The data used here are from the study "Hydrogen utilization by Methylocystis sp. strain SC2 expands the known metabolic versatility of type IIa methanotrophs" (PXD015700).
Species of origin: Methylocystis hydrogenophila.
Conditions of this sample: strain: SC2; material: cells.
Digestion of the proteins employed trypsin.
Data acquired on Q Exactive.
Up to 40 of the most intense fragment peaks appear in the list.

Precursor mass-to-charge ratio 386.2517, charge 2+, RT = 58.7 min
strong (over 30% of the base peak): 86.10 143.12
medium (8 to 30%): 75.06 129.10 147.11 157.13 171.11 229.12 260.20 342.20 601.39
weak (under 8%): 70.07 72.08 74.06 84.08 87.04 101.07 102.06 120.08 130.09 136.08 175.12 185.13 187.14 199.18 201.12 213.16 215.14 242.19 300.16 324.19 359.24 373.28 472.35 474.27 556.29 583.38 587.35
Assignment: GIEVILK
Est. probability: 0.98
Next best: none
Chemical formula: C36H66N8O10
Calculated monoisotopic mass: 770.4902 Da
Explained intensity: 83%
Bonds covered: 5 of 6
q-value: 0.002
Measured neutral mass: 770.489 Da
Peak identities:
143.12 → a2
86.10 → imm(L/I)
601.39 → y5
260.20 → y2
171.11 → b2
147.11 → y1
342.20 → internal IEV
229.12 → internal EV
129.10 → y1-18
472.35 → y4
373.28 → y3
583.38 → y5-18
130.09 → y1-17
84.08 → imm(K-17)
72.08 → imm(V)
102.06 → imm(E)
300.16 → b3
324.19 → internal IEV-18
201.12 → internal EV-28
213.16 → internal VI
242.19 → y2-18